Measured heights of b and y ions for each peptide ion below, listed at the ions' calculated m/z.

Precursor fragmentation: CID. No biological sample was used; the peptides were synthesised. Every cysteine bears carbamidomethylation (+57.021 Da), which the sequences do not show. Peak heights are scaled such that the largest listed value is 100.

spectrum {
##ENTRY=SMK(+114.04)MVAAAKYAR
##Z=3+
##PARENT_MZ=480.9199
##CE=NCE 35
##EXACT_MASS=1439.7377
MZ | rel_int | ion
175.119 | 2 | y1
219.080 | 5 | b2
231.112 | 1 | b3++
246.156 | 2 | y2
269.161 | 2 | y4++
296.633 | 2 | b4++
304.679 | 3 | y5++
340.198 | 9 | y6++
375.716 | 14 | y7++
409.219 | 15 | y3
417.204 | 2 | b7++
425.251 | 13 | y8++
452.723 | 7 | b8++
461.218 | 18 | b3
490.771 | 28 | y9++
537.314 | 9 | y4
592.258 | 3 | b4
598.302 | 1 | b10++
608.352 | 8 | y5
611.840 | 100 | y10++
677.360 | 5 | y11++
679.389 | 5 | y6
691.327 | 2 | b5
750.426 | 7 | y7
762.364 | 2 | b6
833.401 | 1 | b7
849.494 | 3 | y8
904.438 | 1 | b8
}

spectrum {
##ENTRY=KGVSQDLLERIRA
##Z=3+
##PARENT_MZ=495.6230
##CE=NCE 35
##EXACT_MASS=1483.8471
MZ | rel_int | ion
258.174 | 4 | y4++
435.780 | 47 | y7++
485.764 | 1 | b9++
557.322 | 3 | y9++
600.838 | 18 | y10++
615.310 | 14 | b6
650.373 | 23 | y11++
678.883 | 100 | y12++
728.394 | 1 | b7
}

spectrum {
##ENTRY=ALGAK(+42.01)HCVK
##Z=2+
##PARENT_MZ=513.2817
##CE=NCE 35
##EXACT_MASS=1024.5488
MZ | rel_int | ion
185.128 | 5 | b2
242.150 | 5 | b3
246.181 | 2 | y2
313.187 | 3 | b4
357.192 | 5 | y5++
392.710 | 6 | y6++
406.212 | 10 | y3
421.221 | 100 | y7++
440.229 | 1 | b8++
477.763 | 21 | y8++
483.293 | 6 | b5
543.271 | 20 | y4
620.352 | 7 | b6
713.376 | 16 | y5
780.382 | 4 | b7
784.413 | 5 | y6
841.435 | 38 | y7
879.451 | 13 | b8
}

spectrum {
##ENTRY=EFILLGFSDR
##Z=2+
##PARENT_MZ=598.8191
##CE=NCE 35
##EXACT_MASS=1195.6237
MZ | rel_int | ion
277.118 | 6 | b2
290.146 | 3 | y2
377.178 | 20 | y3
390.202 | 9 | b3
460.764 | 2 | y8++
503.286 | 13 | b4
524.246 | 17 | y4
581.268 | 100 | y5
616.370 | 24 | b5
673.392 | 7 | b6
694.352 | 30 | y6
807.436 | 21 | y7
820.460 | 5 | b7
907.492 | 2 | b8
920.520 | 8 | y8
}

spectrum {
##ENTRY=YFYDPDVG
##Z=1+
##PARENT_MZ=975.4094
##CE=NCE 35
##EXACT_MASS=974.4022
MZ | rel_int | ion
311.139 | 2 | b2
387.187 | 15 | y4
502.214 | 7 | y5
589.229 | 9 | b4
665.278 | 6 | y6
686.282 | 2 | b5
801.309 | 5 | b6
900.377 | 100 | b7
}

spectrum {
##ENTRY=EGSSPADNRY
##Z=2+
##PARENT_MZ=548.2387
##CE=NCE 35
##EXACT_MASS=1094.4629
MZ | rel_int | ion
182.081 | 21 | y1
187.071 | 1 | b2
274.103 | 2 | b3
338.182 | 10 | y2
361.135 | 7 | b4
368.175 | 64 | y6++
411.691 | 31 | y7++
452.225 | 29 | y3
455.207 | 4 | y8++
457.702 | 9 | b9++
458.188 | 2 | b5
483.717 | 7 | y9++
529.225 | 2 | b6
567.252 | 36 | y4
638.289 | 11 | y5
644.252 | 6 | b7
735.342 | 100 | y6
822.374 | 9 | y7
909.406 | 2 | y8
}